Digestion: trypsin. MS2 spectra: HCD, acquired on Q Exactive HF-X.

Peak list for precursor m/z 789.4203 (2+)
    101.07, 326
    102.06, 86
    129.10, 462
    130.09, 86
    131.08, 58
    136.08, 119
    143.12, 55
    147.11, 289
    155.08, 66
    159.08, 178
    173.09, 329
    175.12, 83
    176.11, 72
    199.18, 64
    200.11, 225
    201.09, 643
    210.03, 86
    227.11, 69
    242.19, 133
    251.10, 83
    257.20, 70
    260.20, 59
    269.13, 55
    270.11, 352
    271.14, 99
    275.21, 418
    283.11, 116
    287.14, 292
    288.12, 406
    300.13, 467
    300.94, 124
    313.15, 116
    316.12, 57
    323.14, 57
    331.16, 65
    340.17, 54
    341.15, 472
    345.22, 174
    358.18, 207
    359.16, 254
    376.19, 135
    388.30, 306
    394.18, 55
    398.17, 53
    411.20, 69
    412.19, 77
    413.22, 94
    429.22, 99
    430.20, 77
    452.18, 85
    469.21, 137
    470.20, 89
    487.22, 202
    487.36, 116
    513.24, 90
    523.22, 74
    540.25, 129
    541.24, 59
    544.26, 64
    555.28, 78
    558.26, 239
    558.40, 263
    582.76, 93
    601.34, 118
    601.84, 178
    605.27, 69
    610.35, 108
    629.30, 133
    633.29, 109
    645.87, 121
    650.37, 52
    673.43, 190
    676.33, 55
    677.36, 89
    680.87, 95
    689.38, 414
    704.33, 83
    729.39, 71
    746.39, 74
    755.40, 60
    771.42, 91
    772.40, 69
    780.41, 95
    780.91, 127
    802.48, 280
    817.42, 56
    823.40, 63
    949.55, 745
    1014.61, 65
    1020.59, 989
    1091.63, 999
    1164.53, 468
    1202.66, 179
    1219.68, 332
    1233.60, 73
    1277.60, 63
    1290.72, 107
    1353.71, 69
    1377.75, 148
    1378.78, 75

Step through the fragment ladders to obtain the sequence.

From precursor m/z 789.4203 and charge 2+, the neutral mass comes to 1576.826 Da.

We read the y series from the C-terminus, starting from water plus a proton (19.018):
y1 147.11: +128.09 = K
y2 275.21: +128.10 = K
y3 388.30: +113.09 = L/I
y4 487.36: +99.06 = V
y5 558.40: +71.04 = A
y6 673.43: +115.03 = D
y7 802.48: +129.05 = E
y8 949.55: +147.07 = F
y9 1020.59: +71.04 = A
y10 1091.63: +71.04 = A
y11 1219.68: +128.05 = Q
y12 1290.72: +71.04 = A
y13 1377.75: +87.03 = S
Interval from the last y ion to the full peptide (MH+): 200.08 = perhaps A + E (order unknown)

From the N-terminus, the b series, with one proton (1.007) as its origin:
b2 201.09: +200.08 = perhaps A + E (order unknown)
b3 288.12: +87.03 = S
b4 359.16: +71.04 = A
b5 487.22: +128.06 = Q
b6 558.26: +71.04 = A
b7 629.30: +71.04 = A

So far the sequence reads (200.08 Da)SAQAAFEDAVLKK, with masses in place of the unread parts. Leu and Ile weigh the same, so both are written L.

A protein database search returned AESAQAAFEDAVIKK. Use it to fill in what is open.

200.08 Da is AE, whose residues add up to 200.080.
Total: 1576.810 Da calculated, 1576.826 Da from the precursor.

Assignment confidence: confident
Fragment ions: {"immonium Q": 101.07, "immonium E": 102.06, "y1-18": 129.10, "y1-17": 130.09, "internal SA-28": 131.08, "y1": 147.11, "internal SA": 159.08, "a2": 173.09, "internal AQ": 200.11, "b2": 201.09, "internal IK": 242.19, "y2-18": 257.20, "internal SAQ-18": 269.13, "b3-18": 270.11, "internal AQA": 271.14, "y2": 275.21, "internal SAQ": 287.14, "b3": 288.12, "internal EDA": 316.12, "a4": 331.16, "b4-18": 341.15, "internal SAQA": 358.18, "b4": 359.16, "y3": 388.30, "b5-18": 469.21, "b5-17": 470.20, "b5": 487.22, "y4": 487.36, "b6-18": 540.25, "b6-17": 541.24, "b6": 558.26, "y5": 558.40, "y11-18^2": 601.34, "y11-17^2": 601.84, "y11^2": 610.35, "b7": 629.30, "y12^2": 645.87, "y6": 673.43, "y13-17^2": 680.87, "y13^2": 689.38, "p-18^2": 780.41, "p-17^2": 780.91, "y7": 802.48, "y8": 949.55, "y9": 1020.59, "y10": 1091.63, "y11-17": 1202.66, "y11": 1219.68, "y12": 1290.72, "y13": 1377.75}